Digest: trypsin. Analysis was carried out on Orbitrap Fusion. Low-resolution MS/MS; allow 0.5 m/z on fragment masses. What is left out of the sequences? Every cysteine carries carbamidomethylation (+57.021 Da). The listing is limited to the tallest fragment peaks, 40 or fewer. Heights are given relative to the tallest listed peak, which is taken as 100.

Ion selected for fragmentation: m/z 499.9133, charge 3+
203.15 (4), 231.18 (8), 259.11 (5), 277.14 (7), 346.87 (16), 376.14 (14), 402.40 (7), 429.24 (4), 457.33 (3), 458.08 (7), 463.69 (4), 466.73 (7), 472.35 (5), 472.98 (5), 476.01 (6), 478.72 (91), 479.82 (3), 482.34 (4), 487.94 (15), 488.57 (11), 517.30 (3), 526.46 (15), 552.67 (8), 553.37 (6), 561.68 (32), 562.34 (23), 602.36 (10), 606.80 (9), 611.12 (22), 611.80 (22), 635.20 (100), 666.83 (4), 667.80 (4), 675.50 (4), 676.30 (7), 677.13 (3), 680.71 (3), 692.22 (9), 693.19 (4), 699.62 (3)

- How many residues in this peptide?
  Its length is 13 residues.

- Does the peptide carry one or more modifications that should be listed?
  Yes (oxidation on M1).

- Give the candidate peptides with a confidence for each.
    M[Oxidation]EVATEEPHTPIK (prob. 0.99)

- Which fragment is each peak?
  277.14,b2
346.87,y6^2+
376.14,b3
458.08,y4
526.46,y9^2+
561.68,y10^2+
602.36,y11-H2O^2+
611.80,y11^2+
692.22,y6
693.19,y6 isotope

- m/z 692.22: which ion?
  The m/z 692.22 peak is y6, meaning the last 6 residues (PHTPIK), charge 1+.